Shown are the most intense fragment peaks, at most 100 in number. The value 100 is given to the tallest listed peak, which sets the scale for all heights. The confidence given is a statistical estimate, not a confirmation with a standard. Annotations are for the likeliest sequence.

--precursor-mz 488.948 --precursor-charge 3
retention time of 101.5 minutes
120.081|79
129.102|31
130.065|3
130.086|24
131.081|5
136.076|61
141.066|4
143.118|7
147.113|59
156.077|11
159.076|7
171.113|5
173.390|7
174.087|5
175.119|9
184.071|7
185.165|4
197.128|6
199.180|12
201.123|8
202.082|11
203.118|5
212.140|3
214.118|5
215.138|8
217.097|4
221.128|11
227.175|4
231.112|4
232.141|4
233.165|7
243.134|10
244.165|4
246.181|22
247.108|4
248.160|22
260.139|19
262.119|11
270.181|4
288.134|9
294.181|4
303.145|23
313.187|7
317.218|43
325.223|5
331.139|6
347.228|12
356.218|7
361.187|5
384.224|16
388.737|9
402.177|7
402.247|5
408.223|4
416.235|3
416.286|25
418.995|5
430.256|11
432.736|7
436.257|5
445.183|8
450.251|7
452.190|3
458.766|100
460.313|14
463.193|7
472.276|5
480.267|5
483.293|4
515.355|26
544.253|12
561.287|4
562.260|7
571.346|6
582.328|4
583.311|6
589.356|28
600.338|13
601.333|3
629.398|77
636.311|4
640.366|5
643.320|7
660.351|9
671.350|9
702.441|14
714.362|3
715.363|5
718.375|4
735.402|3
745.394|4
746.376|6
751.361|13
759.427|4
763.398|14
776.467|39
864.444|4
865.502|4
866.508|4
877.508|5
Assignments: 147.11 = y1 +K; 248.16 = y2 +T; 347.23 = y3 +V; 460.31 = y4 +L; 589.36 = y5 +E; 702.44 = y6 +L; 865.50 = y7 +Y; 472.28 = b4; 600.34 = b5 +Q; 763.40 = b6 +Y; 129.10 = y1-H2O; 130.09 = y1-NH3; 571.35 = y5-H2O; 325.22 = b3-H2O; 582.33 = b5-H2O; 583.31 = b5-NH3; 745.39 = b6-H2O; 746.38 = b6-NH3; 735.40 = a6; 356.22 = internal-LEL; 136.08 = imm(Y); 866.51 = y7 iso1
Top candidate: KLTEQYLELVTK
Estimated confidence: 99%
Mods: none; Chemical formula: C67H113N15O21; Calculated monoisotopic mass: 1463.8235 Da; Matched intensity: 28%; Backbone bonds with an ion: 8 of 11; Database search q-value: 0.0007; Neutral mass: 1463.822 Da; Order not fixed by the main ion series: K1-E4

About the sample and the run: Cleavage enzyme: trypsin. MS instrument: Orbitrap Fusion | fragmentation: HCD.